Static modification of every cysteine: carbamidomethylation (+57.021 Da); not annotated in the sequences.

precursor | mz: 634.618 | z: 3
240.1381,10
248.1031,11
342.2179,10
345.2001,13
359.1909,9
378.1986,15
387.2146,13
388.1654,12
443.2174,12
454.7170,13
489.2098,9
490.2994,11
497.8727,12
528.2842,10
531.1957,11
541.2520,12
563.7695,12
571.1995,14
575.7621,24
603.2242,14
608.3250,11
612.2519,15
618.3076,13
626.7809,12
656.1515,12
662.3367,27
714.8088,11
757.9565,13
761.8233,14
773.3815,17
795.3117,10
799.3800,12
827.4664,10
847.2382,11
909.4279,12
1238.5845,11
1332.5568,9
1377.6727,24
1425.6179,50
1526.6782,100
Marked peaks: 662.3367 -> y6, 799.3800 -> y7 +H, 575.7621 -> y10 2+ +GMY, 1425.6179 -> y13 +GMS, 1526.6782 -> y14 +T, 359.1909 -> y3-H2O
Assignment: EFVTGMSGMYHGDLTEK
Probability: 90%
Also possible: nothing close
PTMs: none
Elemental formula: C82H124N20O28S2
Backbone bonds with an ion: 5 of 16
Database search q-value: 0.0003

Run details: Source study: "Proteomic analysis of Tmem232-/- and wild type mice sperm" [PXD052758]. The sample under study is from Mus musculus. Experimental condition: material: sperm from caudal epididymis; time: 8 weeks old; multiplexed genotypes: Tmem232 knockout and wild type. For digestion, trypsin was used. Instrument: timsTOF Pro. The software merged each recognised isotope cluster into one peak at charge 1.